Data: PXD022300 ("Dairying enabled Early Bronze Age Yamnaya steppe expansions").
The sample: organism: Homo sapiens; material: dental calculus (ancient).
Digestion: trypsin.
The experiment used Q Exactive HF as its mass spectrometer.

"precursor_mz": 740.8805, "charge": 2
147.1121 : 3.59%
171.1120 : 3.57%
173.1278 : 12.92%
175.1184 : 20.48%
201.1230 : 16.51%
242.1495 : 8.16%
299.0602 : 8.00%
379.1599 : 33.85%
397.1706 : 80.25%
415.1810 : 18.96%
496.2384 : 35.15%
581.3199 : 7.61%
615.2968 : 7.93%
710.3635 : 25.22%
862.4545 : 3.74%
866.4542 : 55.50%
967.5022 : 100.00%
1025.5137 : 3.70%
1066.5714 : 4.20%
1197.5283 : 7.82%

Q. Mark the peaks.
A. 147.1121 is y1, 173.1278 is internal TV-28, 201.1230 is internal TV, 397.1706 is b4-18, 415.1810 is b4, 496.2384 is b5-18, 581.3199 is y4, 615.2968 is b6, 710.3635 is y5, 866.4542 is y7, 967.5022 is y8, 1066.5714 is y9

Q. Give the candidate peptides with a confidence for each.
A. [Gln->pyro-Glu]-QTTTVTGVEMFRK
Confidence: 99%

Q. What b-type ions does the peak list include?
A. b4 and b6.